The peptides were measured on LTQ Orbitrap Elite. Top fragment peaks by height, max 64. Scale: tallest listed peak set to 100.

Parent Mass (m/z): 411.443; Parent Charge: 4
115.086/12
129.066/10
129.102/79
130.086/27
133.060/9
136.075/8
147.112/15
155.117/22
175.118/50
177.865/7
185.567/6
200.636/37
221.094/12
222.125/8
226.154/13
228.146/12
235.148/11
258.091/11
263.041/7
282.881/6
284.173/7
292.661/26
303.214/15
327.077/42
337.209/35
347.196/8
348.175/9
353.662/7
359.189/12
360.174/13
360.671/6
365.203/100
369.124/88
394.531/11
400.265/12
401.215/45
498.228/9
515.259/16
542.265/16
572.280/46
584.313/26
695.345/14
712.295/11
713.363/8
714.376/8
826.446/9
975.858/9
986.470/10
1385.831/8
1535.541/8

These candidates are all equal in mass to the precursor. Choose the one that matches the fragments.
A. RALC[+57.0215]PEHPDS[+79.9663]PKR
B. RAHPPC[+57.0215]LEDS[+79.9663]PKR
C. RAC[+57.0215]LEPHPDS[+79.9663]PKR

Result: B, RAHPPC[+57.0215]LEDS[+79.9663]PKR.

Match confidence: 0.99
Labelled peaks: b3 at 365.203, y1 at 175.118, y3 2+ at 200.636, a3 at 337.209, y5-H3PO4 2+ at 292.661, y5-H3PO4 at 584.313, y2 at 303.214, b6 2+ at 360.174, y3 at 400.265, b2 at 228.146, y4-H3PO4 2+ at 235.148, int. PPC[+57.0215]LED at 712.295, y8-H3PO4 at 986.470, b3-NH3 at 348.175, y7-H3PO4 at 826.446, y6-H3PO4 at 713.363, b3-H2O at 347.196, b6 2+ 13C at 360.671